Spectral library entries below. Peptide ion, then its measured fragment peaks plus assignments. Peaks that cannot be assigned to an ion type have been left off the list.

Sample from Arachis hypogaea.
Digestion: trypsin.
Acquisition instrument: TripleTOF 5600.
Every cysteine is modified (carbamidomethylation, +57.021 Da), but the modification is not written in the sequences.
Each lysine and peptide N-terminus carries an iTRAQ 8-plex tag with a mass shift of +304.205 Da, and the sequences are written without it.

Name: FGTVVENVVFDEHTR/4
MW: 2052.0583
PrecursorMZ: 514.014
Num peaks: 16
110.072 68 imm(H)
305.211 63 whole tag
325.151 21 int(VEN-H2O)
343.162 68 int(VEN)
413.218 42 y3
424.282 27 a1
452.279 86 b1
491.293 63 b2-H2O
582.344 29 a3
610.357 68 b3
657.297 65 y5
691.406 28 b4-H2O
709.411 32 b4
804.372 47 y6
903.436 100 y7
1245.575 37 y10
How sure: near certain, 99%

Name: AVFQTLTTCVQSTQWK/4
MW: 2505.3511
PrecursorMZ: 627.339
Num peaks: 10
159.090 21 imm(W)
376.248 90 b1
451.316 100 y1
475.319 79 b2
622.388 34 b3
637.405 66 y2
750.445 28 b4
833.496 19 b5-H2O
851.502 36 b5
953.528 58 y5
How sure: near certain, 99%

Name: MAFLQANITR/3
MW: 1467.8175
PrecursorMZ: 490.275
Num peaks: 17
158.096 19 y1-NH3
175.122 32 y1
259.143 20 y2-NH3
276.169 19 y2
389.256 11 y3
408.262 22 a1
436.257 81 b1
479.287 26 a2
486.271 13 y4-NH3
503.298 33 y4
507.290 100 b2
574.334 49 y5
626.355 41 a3
654.366 48 b3
702.402 22 y6
767.446 16 b4
815.474 13 y7
How sure: near certain, 99%